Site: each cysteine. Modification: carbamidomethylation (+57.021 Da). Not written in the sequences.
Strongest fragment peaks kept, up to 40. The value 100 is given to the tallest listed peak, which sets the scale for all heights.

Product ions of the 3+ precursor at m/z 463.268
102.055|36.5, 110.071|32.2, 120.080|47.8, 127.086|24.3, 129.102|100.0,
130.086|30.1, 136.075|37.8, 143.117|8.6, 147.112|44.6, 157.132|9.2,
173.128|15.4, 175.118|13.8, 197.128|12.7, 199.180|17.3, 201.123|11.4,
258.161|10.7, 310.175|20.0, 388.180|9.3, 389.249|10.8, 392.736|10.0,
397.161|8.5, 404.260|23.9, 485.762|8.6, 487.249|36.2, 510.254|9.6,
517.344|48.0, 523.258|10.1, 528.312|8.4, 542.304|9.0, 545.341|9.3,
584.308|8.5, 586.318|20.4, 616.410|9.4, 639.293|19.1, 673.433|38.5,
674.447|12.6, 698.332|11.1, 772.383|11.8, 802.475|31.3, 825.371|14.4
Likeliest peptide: KSGDVVEGVITRK 99%
PTMs: none
Share of listed intensity explained: 54%
Backbone bonds with an ion: 8 of 12
Order not shown by the fragments: K1-D4, T11-R12
Fragment annotation: 102.06 = Imm-E; 129.10 = y1-H2O; 130.09 = y1-NH3; 147.11 = y1; 388.18 = b4; 392.74 = y7-H2O^2; 404.26 = y3; 487.25 = b5; 517.34 = y4; 586.32 = b6; 616.41 = y5; 673.43 = y6; 698.33 = b7-NH3; 772.38 = b8; 802.48 = y7

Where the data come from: Digest: trypsin. Fragmentation was carried out by HCD, with Q Exactive Plus as the instrument.